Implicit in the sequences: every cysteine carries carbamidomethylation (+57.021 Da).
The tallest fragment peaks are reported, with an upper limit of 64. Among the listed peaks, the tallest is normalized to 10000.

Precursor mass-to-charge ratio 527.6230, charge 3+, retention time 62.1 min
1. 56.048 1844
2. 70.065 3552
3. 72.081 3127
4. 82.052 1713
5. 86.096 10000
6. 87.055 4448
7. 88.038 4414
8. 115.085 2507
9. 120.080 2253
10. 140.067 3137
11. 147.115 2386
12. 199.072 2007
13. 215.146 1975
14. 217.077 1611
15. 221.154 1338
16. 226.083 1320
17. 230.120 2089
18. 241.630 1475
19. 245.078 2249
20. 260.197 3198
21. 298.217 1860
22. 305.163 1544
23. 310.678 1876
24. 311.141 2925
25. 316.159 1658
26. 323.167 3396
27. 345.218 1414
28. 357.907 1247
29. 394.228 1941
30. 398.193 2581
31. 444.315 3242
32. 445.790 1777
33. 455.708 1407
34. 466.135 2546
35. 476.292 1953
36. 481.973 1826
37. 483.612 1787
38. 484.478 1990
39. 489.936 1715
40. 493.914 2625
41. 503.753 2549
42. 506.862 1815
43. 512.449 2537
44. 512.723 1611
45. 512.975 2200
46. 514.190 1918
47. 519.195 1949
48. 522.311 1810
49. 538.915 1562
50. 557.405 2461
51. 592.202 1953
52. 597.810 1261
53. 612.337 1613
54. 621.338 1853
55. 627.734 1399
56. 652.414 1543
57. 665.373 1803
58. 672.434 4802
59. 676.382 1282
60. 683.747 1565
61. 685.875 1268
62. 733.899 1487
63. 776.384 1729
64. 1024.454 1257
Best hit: NPKPLDEDDIALLK (0.99)
Monoisotopic mass: 1579.8457 Da
Intensity explained: 39%
Bonds covered: 9 of 13
Protein: 26S protease regulatory subunit 7 (L484_017980, W9R261)
Location: 14-27
Precursor neutral mass: 1579.847 Da
Order not shown by the fragments: P2-K3, P4-D6, A11-L12
Assigned peaks:
147.115: y1 +K
260.197: y2 +L
444.315: y4 +AL
557.405: y5 +I
672.434: y6 +D
394.228: y7²⁺ +D
621.338: y11²⁺
733.899: y13²⁺ +PK
665.373: b6
1024.454: b9 +EDD
512.723: b9²⁺
612.337: y11-H2O²⁺
676.382: y12-H2O²⁺
323.167: b3-NH3
776.384: b7-H2O
87.055: a1
70.065: imm. P
86.096: imm. L/I
88.038: imm. D

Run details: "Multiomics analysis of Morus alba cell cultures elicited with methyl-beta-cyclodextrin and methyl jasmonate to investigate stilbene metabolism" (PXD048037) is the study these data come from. The sample originates from Morus alba. Experimental condition: material: suspension culture cells; extract: total protein, phenol extraction, tryptic digest. The proteins were cleaved with trypsin. MS/MS on 6550 iFunnel Q-TOF LC/MS, fragmentation by CID.